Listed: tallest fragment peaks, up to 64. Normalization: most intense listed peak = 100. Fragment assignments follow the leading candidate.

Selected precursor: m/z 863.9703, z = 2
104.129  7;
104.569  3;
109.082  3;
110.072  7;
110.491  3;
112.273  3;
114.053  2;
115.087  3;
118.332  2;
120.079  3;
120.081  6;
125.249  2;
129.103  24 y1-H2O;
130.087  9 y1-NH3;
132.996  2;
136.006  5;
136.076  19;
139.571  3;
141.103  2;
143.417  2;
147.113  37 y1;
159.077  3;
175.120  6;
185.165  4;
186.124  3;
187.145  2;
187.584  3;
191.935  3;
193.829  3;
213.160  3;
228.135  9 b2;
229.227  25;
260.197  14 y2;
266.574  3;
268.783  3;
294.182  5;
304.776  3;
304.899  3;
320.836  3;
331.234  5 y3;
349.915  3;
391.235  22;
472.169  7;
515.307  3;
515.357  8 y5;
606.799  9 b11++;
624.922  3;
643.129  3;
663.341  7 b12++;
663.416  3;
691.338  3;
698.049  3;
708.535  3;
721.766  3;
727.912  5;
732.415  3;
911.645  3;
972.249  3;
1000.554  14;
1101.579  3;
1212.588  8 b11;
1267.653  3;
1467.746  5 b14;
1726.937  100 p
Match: VQVERDGLAEDLAALK 0.90
Share of listed intensity explained: 49%; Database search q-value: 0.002; Protein: Peripherin (Prph, P15331); Protein positions: 169-184

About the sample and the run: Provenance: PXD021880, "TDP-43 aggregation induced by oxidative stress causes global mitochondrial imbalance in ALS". Source species: Mus musculus. Proteolysis was carried out with trypsin. The experiment used Q Exactive HF as its mass spectrometer. These are deconvoluted peaks, so an ion of higher charge, the precursor included, can appear at its 1+ m/z.